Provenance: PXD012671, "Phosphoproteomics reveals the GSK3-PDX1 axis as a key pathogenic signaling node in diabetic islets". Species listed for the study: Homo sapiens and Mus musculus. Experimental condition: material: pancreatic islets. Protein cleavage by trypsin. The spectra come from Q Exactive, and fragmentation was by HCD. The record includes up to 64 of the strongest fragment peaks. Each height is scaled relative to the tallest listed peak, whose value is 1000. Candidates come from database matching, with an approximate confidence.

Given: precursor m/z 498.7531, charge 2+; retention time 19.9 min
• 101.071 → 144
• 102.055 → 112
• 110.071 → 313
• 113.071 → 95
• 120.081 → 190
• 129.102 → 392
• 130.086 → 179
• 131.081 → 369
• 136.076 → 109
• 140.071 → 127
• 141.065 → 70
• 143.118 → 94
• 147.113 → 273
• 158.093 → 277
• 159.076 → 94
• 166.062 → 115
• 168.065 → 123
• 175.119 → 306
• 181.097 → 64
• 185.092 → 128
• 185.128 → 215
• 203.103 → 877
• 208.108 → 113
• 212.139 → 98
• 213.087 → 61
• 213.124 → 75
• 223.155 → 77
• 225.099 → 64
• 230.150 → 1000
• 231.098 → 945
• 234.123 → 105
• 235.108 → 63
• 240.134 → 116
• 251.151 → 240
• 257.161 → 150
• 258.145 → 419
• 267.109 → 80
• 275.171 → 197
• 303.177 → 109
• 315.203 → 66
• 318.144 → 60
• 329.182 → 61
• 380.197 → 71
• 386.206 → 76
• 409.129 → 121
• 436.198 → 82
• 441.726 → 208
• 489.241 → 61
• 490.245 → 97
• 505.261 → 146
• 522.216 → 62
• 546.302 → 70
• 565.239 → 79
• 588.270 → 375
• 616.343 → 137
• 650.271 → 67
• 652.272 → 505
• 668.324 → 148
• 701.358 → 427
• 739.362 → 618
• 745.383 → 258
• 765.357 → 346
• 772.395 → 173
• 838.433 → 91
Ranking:
- [Carbamidomethyl]-TVAYTEQK 0.80
Peak annotations:
101.07: Imm-Q
102.06: Imm-E
129.10: y1-18
130.09: y1-17
131.08: a1
136.08: Imm-Y
147.11: y1
159.08: b1
230.15: a2
240.13: b2-18
257.16: y2-18
258.15: b2
275.17: y2
329.18: b3
386.21: y3-18
490.25: parent-17^2
505.26: y4
522.22: int YTEQ
668.32: y5
739.36: y6
838.43: y7